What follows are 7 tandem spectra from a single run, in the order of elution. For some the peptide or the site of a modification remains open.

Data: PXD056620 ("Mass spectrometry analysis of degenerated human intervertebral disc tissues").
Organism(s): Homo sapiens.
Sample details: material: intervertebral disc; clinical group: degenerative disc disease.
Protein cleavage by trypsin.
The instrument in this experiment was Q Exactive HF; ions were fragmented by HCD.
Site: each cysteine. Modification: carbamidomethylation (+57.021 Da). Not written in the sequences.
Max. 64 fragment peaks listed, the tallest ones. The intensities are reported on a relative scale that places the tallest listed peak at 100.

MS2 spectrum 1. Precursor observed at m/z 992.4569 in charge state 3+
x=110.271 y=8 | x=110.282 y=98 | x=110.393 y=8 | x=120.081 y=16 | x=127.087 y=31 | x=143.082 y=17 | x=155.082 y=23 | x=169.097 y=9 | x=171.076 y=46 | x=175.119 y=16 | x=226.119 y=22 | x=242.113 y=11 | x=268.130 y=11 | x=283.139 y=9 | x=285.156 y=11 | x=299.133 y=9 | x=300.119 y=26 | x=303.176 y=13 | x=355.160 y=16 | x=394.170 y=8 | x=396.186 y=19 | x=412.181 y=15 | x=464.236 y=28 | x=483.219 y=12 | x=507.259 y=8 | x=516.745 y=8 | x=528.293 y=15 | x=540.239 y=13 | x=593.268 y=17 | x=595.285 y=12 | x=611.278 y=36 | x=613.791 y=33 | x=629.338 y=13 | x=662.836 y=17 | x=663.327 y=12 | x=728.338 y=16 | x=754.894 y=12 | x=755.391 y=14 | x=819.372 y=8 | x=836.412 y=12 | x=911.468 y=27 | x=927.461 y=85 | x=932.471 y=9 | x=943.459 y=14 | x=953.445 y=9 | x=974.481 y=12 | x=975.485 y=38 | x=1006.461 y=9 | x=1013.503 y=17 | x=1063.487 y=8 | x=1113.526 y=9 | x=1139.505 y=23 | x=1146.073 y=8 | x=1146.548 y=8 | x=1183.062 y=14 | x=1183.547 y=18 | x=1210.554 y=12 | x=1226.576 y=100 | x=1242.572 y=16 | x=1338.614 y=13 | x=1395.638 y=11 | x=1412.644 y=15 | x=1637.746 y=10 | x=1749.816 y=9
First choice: GP[Oxidation]P[Oxidation]GAAGAP[Oxidation]GPQGFQGPAGEP[Oxidation]GEP[Oxidation]GQTGPAGAR, probability 0.70 / other, probability 0.30
Fragment ions:
* 175.119 = y1
* 303.176 = y3
* 528.293 = y6
* 629.338 = y7
* 927.461 = y10
* 464.236 = y10²⁺
* 1113.526 = y12
* 1226.576 = y13
* 613.791 = y13²⁺
* 1412.644 = y15
* 1637.746 = y18
* 819.372 = y18²⁺
* 1183.062 = y25²⁺
* 171.076 = b2
* 412.181 = b5
* 483.219 = b6
* 540.239 = b7
* 611.278 = b8
* 1006.461 = b12
* 1063.487 = b13
* 1210.554 = b14
* 1338.614 = b15
* 1395.638 = b16
* 1749.816 = b20
* 394.170 = b5-H2O
* 593.268 = b8-H2O
* 143.082 = a2
* 127.087 = int. GP-CO
* 155.082 = int. GP
* 169.097 = int. PA
* 226.119 = int. PQ
* 242.113 = int. P[Oxidation]GA
* 268.130 = int. P[Oxidation]GP
* 283.139 = int. GPQ
* 299.133 = int. P[Oxidation]GQ
* 300.119 = int. GEP[Oxidation]
* 355.160 = int. P[Oxidation]P[Oxidation]GA
* 396.186 = int. P[Oxidation]GPQ
* 120.081 = F immonium

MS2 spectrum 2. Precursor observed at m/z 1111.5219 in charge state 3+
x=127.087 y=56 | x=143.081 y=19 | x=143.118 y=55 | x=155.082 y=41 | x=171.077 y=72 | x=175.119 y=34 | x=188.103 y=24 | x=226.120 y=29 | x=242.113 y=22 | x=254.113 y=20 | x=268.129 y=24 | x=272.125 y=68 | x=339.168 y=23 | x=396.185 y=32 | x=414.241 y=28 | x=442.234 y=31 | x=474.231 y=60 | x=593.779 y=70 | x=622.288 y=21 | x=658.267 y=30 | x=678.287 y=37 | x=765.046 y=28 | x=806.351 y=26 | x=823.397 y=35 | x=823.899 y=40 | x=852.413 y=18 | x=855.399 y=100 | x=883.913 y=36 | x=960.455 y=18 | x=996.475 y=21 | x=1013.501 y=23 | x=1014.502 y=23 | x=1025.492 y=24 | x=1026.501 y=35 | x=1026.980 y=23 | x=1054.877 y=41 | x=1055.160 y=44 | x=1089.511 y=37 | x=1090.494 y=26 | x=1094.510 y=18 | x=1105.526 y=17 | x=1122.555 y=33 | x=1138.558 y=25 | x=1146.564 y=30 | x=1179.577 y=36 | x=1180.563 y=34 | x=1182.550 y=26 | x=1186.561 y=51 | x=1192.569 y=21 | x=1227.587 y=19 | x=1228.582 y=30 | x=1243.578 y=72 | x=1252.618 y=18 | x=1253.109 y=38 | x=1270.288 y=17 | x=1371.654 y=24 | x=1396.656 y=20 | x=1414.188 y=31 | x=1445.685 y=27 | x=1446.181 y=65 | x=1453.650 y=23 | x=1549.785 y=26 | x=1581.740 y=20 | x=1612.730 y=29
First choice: GLP[Oxidation]GTP[Oxidation]GTDGP[Oxidation]KGASGPAGPP[Oxidation]GAQGPP[Oxidation]GLQGM[Oxidation]P[Oxidation]GER, probability 0.25 / GLP[Oxidation]GTP[Oxidation]GTDGPKGASGP[Oxidation]AGPP[Oxidation]GAQGPP[Oxidation]GLQGM[Oxidation]P[Oxidation]GER, probability 0.10 / other, probability 0.65
Positional isomers that this scan does not fully resolve.
Fragment ions (best match):
* 175.119 = y1
* 474.231 = y4
* 678.287 = y6
* 806.351 = y7
* 1089.511 = y10
* 1186.561 = y11
* 593.779 = y11²⁺
* 1243.578 = y12
* 622.288 = y12²⁺
* 1371.654 = y13
* 1612.730 = y16
* 855.399 = y17²⁺
* 883.913 = y18²⁺
* 996.475 = y21²⁺
* 1253.109 = y27²⁺
* 1446.181 = y31²⁺
* 1581.740 = y34²⁺
* 442.234 = b5
* 1122.555 = b26²⁺
* 1179.577 = y12-CH4SO
* 852.413 = b20-NH3²⁺
* 143.118 = a2
* 1105.526 = p-H2O³⁺
* 127.087 = int. GP-CO
* 143.081 = int. P[Oxidation]G-CO
* 155.082 = int. GP
* 171.077 = int. P[Oxidation]G
* 226.120 = int. GPA
* 242.113 = int. SGP
* 254.113 = int. P[Oxidation]GT-H2O
* 268.129 = int. GPP[Oxidation]
* 272.125 = int. P[Oxidation]GT
* 339.168 = int. AGPP[Oxidation]

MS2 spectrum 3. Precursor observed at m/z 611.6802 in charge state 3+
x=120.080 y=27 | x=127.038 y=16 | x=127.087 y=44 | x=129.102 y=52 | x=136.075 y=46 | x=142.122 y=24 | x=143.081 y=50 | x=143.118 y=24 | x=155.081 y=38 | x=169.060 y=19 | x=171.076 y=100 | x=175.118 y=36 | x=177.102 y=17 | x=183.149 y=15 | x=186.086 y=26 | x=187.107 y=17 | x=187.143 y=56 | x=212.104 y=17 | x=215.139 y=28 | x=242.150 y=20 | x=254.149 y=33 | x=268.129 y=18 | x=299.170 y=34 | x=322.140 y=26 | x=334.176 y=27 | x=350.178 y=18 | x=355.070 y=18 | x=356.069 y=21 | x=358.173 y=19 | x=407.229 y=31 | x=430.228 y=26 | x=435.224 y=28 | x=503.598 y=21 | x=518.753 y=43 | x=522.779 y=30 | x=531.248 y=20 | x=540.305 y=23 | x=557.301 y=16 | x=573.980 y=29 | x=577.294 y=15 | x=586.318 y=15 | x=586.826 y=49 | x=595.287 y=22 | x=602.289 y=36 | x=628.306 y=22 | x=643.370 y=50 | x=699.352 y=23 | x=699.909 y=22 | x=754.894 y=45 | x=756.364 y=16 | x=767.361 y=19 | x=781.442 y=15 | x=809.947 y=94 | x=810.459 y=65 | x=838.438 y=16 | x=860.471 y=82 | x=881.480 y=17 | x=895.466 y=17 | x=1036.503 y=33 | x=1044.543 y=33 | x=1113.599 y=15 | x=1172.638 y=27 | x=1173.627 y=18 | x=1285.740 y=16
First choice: ITGYIIKYEK[Methyl]PGSPPR, probability 0.70 / ITGYIIKYE[Methyl]KPGSPPR, probability 0.10 / other, probability 0.20
Positional isomers that this scan does not fully resolve.
Organism: Homo sapiens
Fragment ions (best match):
* 175.118 = y1
* 881.480 = y8
* 1044.543 = y9
* 522.779 = y9²⁺
* 1172.638 = y10
* 586.826 = y10²⁺
* 1285.740 = y11
* 643.370 = y11²⁺
* 699.909 = y12²⁺
* 809.947 = y14²⁺
* 540.305 = y14³⁺
* 860.471 = y15²⁺
* 215.139 = b2
* 435.224 = b4
* 781.442 = b14²⁺
* 254.149 = b3-H2O
* 187.143 = a2
* 407.229 = a4
* 322.140 = int. TGY
* 334.176 = int. GYI
* 136.075 = Y immonium

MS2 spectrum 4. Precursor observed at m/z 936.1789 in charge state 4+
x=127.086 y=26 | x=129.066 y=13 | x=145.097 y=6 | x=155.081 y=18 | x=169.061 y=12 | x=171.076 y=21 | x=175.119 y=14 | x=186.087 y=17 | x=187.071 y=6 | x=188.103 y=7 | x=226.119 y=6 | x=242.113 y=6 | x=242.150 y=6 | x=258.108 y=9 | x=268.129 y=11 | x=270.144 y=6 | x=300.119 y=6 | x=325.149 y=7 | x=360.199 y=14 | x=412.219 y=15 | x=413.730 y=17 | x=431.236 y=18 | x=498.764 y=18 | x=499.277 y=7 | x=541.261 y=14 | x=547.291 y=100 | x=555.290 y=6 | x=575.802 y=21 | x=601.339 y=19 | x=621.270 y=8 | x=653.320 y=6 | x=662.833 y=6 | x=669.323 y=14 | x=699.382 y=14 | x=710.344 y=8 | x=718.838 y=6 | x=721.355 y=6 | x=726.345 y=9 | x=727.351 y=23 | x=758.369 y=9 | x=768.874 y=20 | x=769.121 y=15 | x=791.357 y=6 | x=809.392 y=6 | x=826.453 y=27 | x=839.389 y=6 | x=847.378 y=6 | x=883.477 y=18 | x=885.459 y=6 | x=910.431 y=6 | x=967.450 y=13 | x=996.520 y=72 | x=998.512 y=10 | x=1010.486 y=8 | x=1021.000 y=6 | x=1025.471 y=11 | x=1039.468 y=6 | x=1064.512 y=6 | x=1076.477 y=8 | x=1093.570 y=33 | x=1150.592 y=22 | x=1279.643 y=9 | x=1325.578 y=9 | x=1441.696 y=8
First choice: AGEP[Oxidation]GLQGP[Oxidation]AGP[Oxidation]P[Oxidation]GEKGEP[Oxidation]GDDGPSGAEGPP[Oxidation]GPQGLAGQR, probability 0.40 / AGEP[Oxidation]GLQGP[Oxidation]AGPP[Oxidation]GEKGEP[Oxidation]GDDGP[Oxidation]SGAEGPP[Oxidation]GPQGLAGQR, probability 0.25 / other, probability 0.35
Positional isomers that this scan does not fully resolve.
Fragment ions (best match):
* 175.119 = y1
* 360.199 = y3
* 431.236 = y4
* 601.339 = y6
* 826.453 = y8
* 413.730 = y8²⁺
* 883.477 = y9
* 996.520 = y10
* 498.764 = y10²⁺
* 1093.570 = y11
* 547.291 = y11²⁺
* 1150.592 = y12
* 575.802 = y12²⁺
* 1279.643 = y13
* 129.066 = b2
* 258.108 = b3
* 541.261 = b6
* 669.323 = b7
* 726.345 = b8
* 839.389 = b9
* 910.431 = b10
* 967.450 = b11
* 847.378 = b18²⁺
* 127.086 = int. GP-CO
* 155.081 = int. GP
* 169.061 = int. GE-H2O
* 171.076 = int. P[Oxidation]G
* 186.087 = int. QG
* 187.071 = int. GE
* 226.119 = int. PQ
* 242.113 = int. GP[Oxidation]A
* 242.150 = int. LQ
* 268.129 = int. GPP[Oxidation]
* 300.119 = int. GEP[Oxidation]
* 325.149 = int. GPP[Oxidation]G
* 412.219 = int. P[Oxidation]GLQ

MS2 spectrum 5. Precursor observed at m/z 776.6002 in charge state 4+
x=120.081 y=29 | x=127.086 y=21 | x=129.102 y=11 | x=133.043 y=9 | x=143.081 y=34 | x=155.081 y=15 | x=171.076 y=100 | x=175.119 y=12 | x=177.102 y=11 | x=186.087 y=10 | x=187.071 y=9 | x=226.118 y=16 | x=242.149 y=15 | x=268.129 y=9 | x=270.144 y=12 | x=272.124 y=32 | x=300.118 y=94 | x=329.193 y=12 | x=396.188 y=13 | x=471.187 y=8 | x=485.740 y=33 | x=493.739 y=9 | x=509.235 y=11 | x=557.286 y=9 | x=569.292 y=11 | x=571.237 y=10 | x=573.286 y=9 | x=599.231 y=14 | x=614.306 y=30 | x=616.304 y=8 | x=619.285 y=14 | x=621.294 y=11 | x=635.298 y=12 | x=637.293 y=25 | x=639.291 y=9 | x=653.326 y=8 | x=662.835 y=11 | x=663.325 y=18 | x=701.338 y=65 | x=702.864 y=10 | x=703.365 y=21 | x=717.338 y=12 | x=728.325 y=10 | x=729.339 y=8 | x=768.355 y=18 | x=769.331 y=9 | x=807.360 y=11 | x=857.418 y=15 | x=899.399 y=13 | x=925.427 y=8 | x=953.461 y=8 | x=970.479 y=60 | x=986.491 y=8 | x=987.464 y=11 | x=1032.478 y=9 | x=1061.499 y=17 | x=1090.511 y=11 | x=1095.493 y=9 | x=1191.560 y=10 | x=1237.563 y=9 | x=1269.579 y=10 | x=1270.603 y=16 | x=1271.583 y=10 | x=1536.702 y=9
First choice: GP[Oxidation]P[Oxidation]GPAGAP[Oxidation]GPQGFQGNP[Oxidation]GEP[Oxidation]GEP[Oxidation]GVSGPMGPR, probability 0.35 / other, probability 0.65
Fragment ions:
* 175.119 = y1
* 329.193 = y3
* 557.286 = y5
* 614.306 = y6
* 701.338 = y7
* 970.479 = y10
* 485.740 = y10²⁺
* 1269.579 = y13
* 635.298 = y13²⁺
* 728.325 = y15²⁺
* 171.076 = b2
* 509.235 = b6
* 637.293 = b8
* 807.360 = b10
* 1032.478 = b12
* 619.285 = b8-H2O
* 143.081 = a2
* 127.086 = int. GP-CO
* 155.081 = int. GP
* 186.087 = int. QG
* 187.071 = int. GE
* 226.118 = int. PQ
* 268.129 = int. P[Oxidation]GP
* 270.144 = int. P[Oxidation]GV
* 300.118 = int. P[Oxidation]GE
* 396.188 = int. P[Oxidation]GPQ
* 599.231 = int. P[Oxidation]GEP[Oxidation]GE
* 120.081 = F immonium

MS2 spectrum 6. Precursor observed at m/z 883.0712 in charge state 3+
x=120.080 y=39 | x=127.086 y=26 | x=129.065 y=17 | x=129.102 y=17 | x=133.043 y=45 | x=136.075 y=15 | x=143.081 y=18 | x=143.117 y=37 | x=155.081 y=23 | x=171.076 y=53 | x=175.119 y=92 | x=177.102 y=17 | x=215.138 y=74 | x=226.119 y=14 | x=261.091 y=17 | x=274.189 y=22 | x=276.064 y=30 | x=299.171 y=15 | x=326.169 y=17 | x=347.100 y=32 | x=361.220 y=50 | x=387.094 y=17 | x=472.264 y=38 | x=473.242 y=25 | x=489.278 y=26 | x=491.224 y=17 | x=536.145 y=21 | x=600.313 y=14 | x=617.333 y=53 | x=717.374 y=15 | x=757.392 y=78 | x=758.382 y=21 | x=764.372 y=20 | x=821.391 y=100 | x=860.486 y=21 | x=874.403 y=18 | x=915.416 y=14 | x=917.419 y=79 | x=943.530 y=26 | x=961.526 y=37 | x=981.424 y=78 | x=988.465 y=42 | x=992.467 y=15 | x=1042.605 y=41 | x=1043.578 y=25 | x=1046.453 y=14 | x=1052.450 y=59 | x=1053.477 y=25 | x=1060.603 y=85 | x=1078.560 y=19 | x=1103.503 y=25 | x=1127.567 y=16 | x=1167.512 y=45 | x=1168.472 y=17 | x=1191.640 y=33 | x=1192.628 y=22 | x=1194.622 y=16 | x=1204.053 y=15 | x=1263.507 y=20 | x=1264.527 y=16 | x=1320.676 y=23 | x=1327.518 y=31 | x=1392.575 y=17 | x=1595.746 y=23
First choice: EITFLK[Methyl]NTVMECDACGM[Oxidation]QQSVR, probability 0.85 / other, probability 0.15
Modified residues: methylation on K6 and oxidation on M17
Formula: C108H179N31O38S4
Theoretical neutral mass: 2646.1910 Da
Cleavages seen: 14 of 21
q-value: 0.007
Organism: Homo sapiens
Order taken from the database: E1-N7, C12-D13
Fragment ions:
* 175.119 = y1
* 274.189 = y2
* 361.220 = y3
* 489.278 = y4
* 617.333 = y5
* 764.372 = y6
* 821.391 = y7
* 981.424 = y8
* 1052.450 = y9
* 1327.518 = y11
* 860.486 = b7
* 961.526 = b8
* 1060.603 = b9
* 1191.640 = b10
* 1320.676 = b11
* 1595.746 = b13
* 600.313 = y5-NH3
* 757.392 = y7-CH4SO
* 988.465 = y9-CH4SO
* 326.169 = b3-H2O
* 473.242 = b4-H2O
* 943.530 = b8-H2O
* 472.264 = b8-H2O²⁺
* 1042.605 = b9-H2O
* 1043.578 = b9-NH3
* 215.138 = a2
* 261.091 = int. ME
* 276.064 = int. CD
* 347.100 = int. CDA
* 536.145 = int. MECD
* 120.080 = F immonium
* 133.043 = C(cam) immonium

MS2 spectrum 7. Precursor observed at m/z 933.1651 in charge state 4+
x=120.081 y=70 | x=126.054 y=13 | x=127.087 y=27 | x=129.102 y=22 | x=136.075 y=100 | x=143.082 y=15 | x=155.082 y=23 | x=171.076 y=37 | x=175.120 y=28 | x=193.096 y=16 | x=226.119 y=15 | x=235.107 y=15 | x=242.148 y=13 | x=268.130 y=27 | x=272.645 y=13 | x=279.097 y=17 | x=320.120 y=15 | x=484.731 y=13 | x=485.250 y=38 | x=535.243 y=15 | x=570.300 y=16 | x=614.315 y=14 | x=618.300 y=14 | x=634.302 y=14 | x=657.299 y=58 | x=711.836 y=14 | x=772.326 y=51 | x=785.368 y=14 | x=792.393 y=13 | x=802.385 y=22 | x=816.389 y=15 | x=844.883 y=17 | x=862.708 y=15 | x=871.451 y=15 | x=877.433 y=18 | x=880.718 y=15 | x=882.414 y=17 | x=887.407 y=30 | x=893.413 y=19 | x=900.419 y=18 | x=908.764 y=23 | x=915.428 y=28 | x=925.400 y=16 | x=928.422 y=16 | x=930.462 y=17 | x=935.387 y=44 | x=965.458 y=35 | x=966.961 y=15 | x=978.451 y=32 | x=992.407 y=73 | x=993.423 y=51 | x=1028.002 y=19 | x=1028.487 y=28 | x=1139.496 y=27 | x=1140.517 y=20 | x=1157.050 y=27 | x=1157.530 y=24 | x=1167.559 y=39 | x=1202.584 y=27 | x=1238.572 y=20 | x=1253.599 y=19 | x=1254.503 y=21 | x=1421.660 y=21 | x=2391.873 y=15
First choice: GPQGHQGPAGP[Oxidation]P[Oxidation]GPPGPP[Oxidation]GPP[Oxidation]GVSGGGYDFGYDGDFYR, probability 0.20 / GPQGHQGPAGPP[Oxidation]GPP[Oxidation]GP[Oxidation]PGPP[Oxidation]GVSGGGYDFGYDGDFYR, probability 0.10 / other, probability 0.70
Positional isomers that this scan does not fully resolve.
Fragment ions (best match):
* 175.120 = y1
* 485.250 = y3
* 657.299 = y5
* 772.326 = y6
* 935.387 = y7
* 992.407 = y8
* 1139.496 = y9
* 1254.503 = y10
* 155.082 = b2
* 887.407 = b10
* 634.302 = b14²⁺
* 1421.660 = b16
* 816.389 = b18²⁺
* 844.883 = b19²⁺
* 893.413 = b20²⁺
* 978.451 = b22²⁺
* 1028.002 = b23²⁺
* 1157.050 = b27²⁺
* 1238.572 = b28²⁺
* 127.087 = a2
* 143.082 = int. GP[Oxidation]-CO
* 171.076 = int. GP[Oxidation]
* 226.119 = int. PQ
* 268.130 = int. P[Oxidation]GP
* 279.097 = int. YD
* 120.081 = F immonium
* 136.075 = Y immonium